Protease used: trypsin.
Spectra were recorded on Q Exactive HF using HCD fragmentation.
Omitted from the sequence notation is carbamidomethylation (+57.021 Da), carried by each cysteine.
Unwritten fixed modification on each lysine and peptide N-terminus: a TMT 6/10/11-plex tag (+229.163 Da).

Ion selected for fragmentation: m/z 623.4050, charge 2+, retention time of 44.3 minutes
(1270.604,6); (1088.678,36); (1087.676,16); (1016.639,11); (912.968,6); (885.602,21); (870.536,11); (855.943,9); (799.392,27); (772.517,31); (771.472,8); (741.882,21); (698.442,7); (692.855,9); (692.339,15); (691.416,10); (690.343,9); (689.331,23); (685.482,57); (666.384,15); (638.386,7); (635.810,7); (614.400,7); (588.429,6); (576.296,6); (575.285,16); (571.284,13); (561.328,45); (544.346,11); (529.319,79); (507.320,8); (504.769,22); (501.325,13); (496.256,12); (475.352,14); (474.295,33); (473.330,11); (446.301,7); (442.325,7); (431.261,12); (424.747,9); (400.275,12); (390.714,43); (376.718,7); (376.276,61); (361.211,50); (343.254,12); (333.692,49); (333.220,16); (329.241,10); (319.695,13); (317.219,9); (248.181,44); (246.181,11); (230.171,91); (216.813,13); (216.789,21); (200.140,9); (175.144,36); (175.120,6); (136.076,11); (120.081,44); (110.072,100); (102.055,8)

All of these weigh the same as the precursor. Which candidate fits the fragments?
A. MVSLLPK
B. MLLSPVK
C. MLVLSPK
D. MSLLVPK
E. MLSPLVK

(E)

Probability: 99%
Fragment ions: {"230.171": "tag ion", "333.220": "a1", "361.211": "b1", "376.276": "y1", "446.301": "a2", "474.295": "b2", "475.352": "y2", "561.328": "b3", "588.429": "y3", "614.400": "prec-18^2+", "685.482": "y4", "771.472": "b5", "772.517": "y5", "870.536": "b6", "885.602": "y6"}